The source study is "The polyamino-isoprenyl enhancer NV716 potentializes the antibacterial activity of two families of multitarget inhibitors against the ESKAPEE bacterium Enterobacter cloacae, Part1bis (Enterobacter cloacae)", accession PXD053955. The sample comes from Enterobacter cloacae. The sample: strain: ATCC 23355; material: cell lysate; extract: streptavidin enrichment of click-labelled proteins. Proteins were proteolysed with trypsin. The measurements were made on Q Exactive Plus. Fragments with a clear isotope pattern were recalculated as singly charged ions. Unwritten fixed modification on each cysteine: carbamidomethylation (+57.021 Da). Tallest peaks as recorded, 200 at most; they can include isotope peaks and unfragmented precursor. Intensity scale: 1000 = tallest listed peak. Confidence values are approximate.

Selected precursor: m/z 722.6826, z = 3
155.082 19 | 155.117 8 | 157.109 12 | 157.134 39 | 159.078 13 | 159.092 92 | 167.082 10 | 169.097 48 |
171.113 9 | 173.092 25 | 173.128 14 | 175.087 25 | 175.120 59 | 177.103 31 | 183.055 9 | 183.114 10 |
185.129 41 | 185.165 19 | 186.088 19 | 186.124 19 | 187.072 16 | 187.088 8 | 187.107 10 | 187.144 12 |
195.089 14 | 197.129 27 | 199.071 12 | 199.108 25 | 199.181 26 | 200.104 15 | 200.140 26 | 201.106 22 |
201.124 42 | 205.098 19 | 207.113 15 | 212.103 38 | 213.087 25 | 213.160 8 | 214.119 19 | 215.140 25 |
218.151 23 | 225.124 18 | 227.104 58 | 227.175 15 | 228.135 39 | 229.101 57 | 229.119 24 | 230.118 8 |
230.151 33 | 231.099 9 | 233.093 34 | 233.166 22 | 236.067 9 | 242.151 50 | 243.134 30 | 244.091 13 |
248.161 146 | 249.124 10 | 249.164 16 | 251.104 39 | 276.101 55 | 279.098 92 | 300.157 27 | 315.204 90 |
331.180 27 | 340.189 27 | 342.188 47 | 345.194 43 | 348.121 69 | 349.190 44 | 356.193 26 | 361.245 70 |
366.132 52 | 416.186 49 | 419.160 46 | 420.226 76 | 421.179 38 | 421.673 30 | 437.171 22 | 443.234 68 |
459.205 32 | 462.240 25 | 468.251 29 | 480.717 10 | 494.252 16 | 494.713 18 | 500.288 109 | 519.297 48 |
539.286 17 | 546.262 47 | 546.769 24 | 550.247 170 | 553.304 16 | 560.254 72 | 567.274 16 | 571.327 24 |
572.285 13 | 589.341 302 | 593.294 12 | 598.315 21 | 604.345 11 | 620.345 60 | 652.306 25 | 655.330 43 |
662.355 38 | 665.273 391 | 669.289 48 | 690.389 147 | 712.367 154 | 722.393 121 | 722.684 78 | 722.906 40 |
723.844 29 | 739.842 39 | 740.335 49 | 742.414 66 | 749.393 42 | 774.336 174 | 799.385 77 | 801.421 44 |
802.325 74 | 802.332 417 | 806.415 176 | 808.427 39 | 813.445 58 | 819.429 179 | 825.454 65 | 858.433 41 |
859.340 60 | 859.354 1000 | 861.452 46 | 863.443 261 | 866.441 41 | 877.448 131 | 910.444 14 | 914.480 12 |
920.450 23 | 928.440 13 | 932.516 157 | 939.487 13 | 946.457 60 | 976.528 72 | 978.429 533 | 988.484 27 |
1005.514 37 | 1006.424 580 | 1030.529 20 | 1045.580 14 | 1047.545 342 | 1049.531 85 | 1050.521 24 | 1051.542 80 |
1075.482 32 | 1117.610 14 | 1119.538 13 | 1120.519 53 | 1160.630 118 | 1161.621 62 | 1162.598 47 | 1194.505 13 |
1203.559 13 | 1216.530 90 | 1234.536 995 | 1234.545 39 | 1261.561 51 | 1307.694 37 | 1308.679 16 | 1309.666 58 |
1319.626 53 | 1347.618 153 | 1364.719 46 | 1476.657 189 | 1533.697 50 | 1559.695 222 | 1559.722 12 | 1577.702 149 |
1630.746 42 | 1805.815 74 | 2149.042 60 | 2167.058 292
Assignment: RFMDDHGFLDIETPMLTK
Conf.: 99%
Explained intensity: 59%
Backbone bonds with an ion: 12 of 17
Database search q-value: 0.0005
Order taken from the database: R1-D4, P14-M15, T17-K18
Labelled peaks:
m/z 248.161: y2 +TK
m/z 361.245: y3 +L
m/z 589.341: y5 +PM
m/z 690.389: y6 +T
m/z 819.429: y7 +E
m/z 932.516: y8 +I
m/z 1047.545: y9 +D
m/z 1160.630: y10 +L
m/z 1307.694: y11 +F
m/z 1364.719: y12 +G
m/z 550.247: b4
m/z 665.273: b5 +D
m/z 802.332: b6 +H
m/z 859.354: b7 +G
m/z 1006.424: b8 +F
m/z 560.254: b9^2+ +L
m/z 1234.536: b10 +D
m/z 1347.618: b11 +I
m/z 1476.657: b12 +E
m/z 1577.702: b13 +T
m/z 1805.815: b15 +PM
m/z 230.151: y2-H2O
m/z 571.327: y5-H2O
m/z 801.421: y7-H2O
m/z 421.179: b7-H2O^2+
m/z 421.673: b7-NH3^2+
m/z 494.713: b8-H2O^2+
m/z 1216.530: b10-H2O
m/z 1559.695: b13-H2O
m/z 774.336: a6
m/z 978.429: a8
m/z 1319.626: a11
m/z 722.684: prec^3+
m/z 171.113: int TP-CO
m/z 177.103: int GF-CO
m/z 187.144: int LT-CO
m/z 195.089: int HG
m/z 197.129: int LT-H2O
m/z 199.108: int TP
m/z 201.106: int PM-CO
m/z 201.124: int LD-CO
m/z 205.098: int GF
m/z 213.087: int ET-H2O
m/z 215.140: int LT
m/z 225.124: int IE-H2O
m/z 229.101: int PM
m/z 229.119: int LD
m/z 231.099: int ET
m/z 243.134: int IE
m/z 342.188: int PML
m/z 443.234: int TPML
m/z 249.164: y2 M+1